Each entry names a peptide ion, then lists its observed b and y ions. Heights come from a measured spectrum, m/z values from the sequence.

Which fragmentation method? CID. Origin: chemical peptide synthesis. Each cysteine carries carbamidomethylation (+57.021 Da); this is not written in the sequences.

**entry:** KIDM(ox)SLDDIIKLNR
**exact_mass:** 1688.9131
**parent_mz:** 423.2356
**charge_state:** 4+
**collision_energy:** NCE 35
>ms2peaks
(121.597,1) = b2^2;
(145.085,1) = y2^2;
(175.119,3) = y1;
(179.110,1) = b3^2;
(201.627,3) = y3^2;
(215.147,1) = y5^3;
(242.186,2) = b2;
(252.628,4) = b4^2;
(252.841,4) = y6^3;
(265.674,1) = y4^2;
(289.162,2) = y2;
(291.184,2) = y7^3;
(296.144,3) = b5^2;
(322.216,9) = y5^2;
(329.526,40) = y8^3;
(352.686,10) = b6^2;
(357.213,4) = b3;
(367.221,3) = y9^3;
(378.758,14) = y6^2;
(396.231,4) = y10^3;
(410.199,45) = b7^2;
(430.232,1) = b11^3;
(436.272,18) = y7^2;
(445.243,2) = y11^3;
(483.585,4) = y12^3;
(493.785,100) = y8^2;
(504.249,4) = b4;
(521.280,3) = y13^3;
(524.255,1) = b9^2;
(530.341,7) = y4;
(550.327,13) = y9^2;
(591.281,8) = b5;
(593.843,6) = y10^2;
(643.425,1) = y5;
(667.361,1) = y11^2;
(701.387,1) = b12^2;
(704.365,1) = b6;
(756.509,1) = y6;
(758.408,1) = b13^2;
(781.416,1) = y13^2;
(819.392,1) = b7;
(871.536,1) = y7;
(934.419,1) = b8;
(986.563,1) = y8

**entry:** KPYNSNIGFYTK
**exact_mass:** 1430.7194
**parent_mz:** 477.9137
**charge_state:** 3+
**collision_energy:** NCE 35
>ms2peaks
(147.113,1) = y1;
(195.113,1) = b3^2;
(206.116,1) = y3^2;
(226.155,2) = b2;
(248.160,2) = y2;
(252.134,1) = b4^2;
(279.650,6) = y4^2;
(295.650,1) = b5^2;
(308.160,7) = y5^2;
(352.672,16) = b6^2;
(364.703,9) = y6^2;
(389.218,1) = b3;
(409.214,46) = b7^2;
(411.224,26) = y3;
(421.724,4) = y7^2;
(465.240,2) = y8^2;
(503.261,12) = b4;
(511.259,3) = b9^2;
(522.261,1) = y9^2;
(558.292,19) = y4;
(590.293,3) = b5;
(592.790,1) = b10^2;
(603.793,2) = y10^2;
(615.314,100) = y5;
(643.314,4) = b11^2;
(652.320,1) = y11^2;
(704.336,29) = b6;
(728.398,9) = y6;
(817.420,4) = b7;
(842.441,1) = y7;
(874.442,1) = b8;
(929.473,1) = y8;
(1021.510,1) = b9;
(1043.516,1) = y9

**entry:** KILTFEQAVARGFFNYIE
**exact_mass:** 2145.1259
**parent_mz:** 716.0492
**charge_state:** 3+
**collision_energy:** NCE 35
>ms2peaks
(242.186,1) = b2;
(261.145,4) = y2;
(302.197,1) = b5^2;
(355.270,1) = b3;
(366.718,1) = b6^2;
(424.208,1) = y3;
(430.747,1) = b7^2;
(456.318,1) = b4;
(466.266,1) = b8^2;
(523.259,1) = y8^2;
(538.251,2) = y4;
(551.319,1) = b10^2;
(558.777,1) = y9^2;
(603.386,1) = b5;
(608.311,1) = y10^2;
(657.880,11) = b12^2;
(685.319,3) = y5;
(731.414,9) = b13^2;
(732.429,2) = b6;
(772.381,1) = y13^2;
(804.948,11) = b14^2;
(832.388,1) = y6;
(845.915,1) = y14^2;
(860.488,1) = b7;
(861.970,35) = b15^2;
(889.409,1) = y7;
(896.439,1) = y15^2;
(931.525,1) = b8;
(943.502,56) = b16^2;
(1000.044,100) = b17^2;
(1009.523,1) = y17^2;
(1030.593,1) = b9;
(1045.510,1) = y8;
(1101.630,1) = b10;
(1116.547,1) = y9;
(1215.616,1) = y10;
(1257.731,1) = b11;
(1286.653,1) = y11;
(1314.753,1) = b12;
(1461.821,1) = b13;
(1543.754,1) = y13

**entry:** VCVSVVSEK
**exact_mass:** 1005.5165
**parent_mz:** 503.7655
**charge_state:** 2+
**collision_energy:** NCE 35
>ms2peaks
(147.113,1) = y1;
(260.106,38) = b2;
(276.155,1) = y2;
(281.166,1) = y5^2;
(324.682,1) = y6^2;
(359.175,12) = b3;
(363.187,9) = y3;
(374.216,1) = y7^2;
(446.207,2) = b4;
(454.231,20) = y8^2;
(462.256,8) = y4;
(545.275,2) = b5;
(561.324,6) = y5;
(644.344,3) = b6;
(648.356,46) = y6;
(731.376,1) = b7;
(747.425,100) = y7;
(860.418,1) = b8;
(907.455,8) = y8

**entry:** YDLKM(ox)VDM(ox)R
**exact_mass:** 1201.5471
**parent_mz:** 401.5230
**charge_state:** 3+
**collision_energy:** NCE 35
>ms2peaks
(161.581,1) = y2^2;
(175.119,2) = y1;
(219.094,1) = y3^2;
(260.642,1) = b4^2;
(268.628,2) = y4^2;
(279.098,35) = b2;
(322.154,32) = y2;
(334.160,2) = b5^2;
(342.146,4) = y5^2;
(383.694,15) = b6^2;
(392.182,21) = b3;
(406.194,3) = y6^2;
(437.181,12) = y3;
(441.207,17) = b7^2;
(462.736,100) = y7^2;
(520.249,66) = y8^2;
(520.277,66) = b4;
(536.250,5) = y4;
(667.312,1) = b5;
(683.285,3) = y5;
(766.380,1) = b6;
(881.407,1) = b7

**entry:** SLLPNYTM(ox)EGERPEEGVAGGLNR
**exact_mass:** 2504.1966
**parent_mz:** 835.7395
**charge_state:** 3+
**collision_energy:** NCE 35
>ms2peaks
(289.162,1) = y2;
(294.167,1) = y6^2;
(314.207,2) = b3;
(372.212,1) = y8^2;
(402.246,1) = y3;
(411.260,1) = b4;
(459.267,1) = y4;
(501.254,1) = y10^2;
(516.289,2) = y5;
(525.303,1) = b5;
(549.781,1) = y11^2;
(587.326,2) = y6;
(627.831,2) = y12^2;
(686.394,1) = y7;
(688.366,2) = b6;
(692.352,1) = y13^2;
(704.332,1) = b12^2;
(720.863,3) = y14^2;
(743.416,2) = y8;
(785.384,1) = y15^2;
(789.414,1) = b7;
(817.380,11) = b14^2;
(858.902,2) = y16^2;
(872.458,1) = y9;
(881.901,1) = b15^2;
(909.426,6) = y17^2;
(910.412,1) = b16^2;
(936.450,1) = b8;
(959.946,2) = b17^2;
(990.958,4) = y18^2;
(995.465,3) = b18^2;
(1001.501,1) = y10;
(1023.975,1) = b19^2;
(1047.979,2) = y19^2;
(1052.486,1) = b20^2;
(1065.492,2) = b9;
(1096.505,100) = y20^2;
(1098.554,3) = y11;
(1122.514,1) = b10;
(1153.047,7) = y21^2;
(1166.050,1) = b22^2;
(1209.589,1) = y22^2;
(1251.556,1) = b11;
(1254.655,1) = y12;
(1383.698,1) = y13;
(1407.657,1) = b12;
(1440.719,1) = y14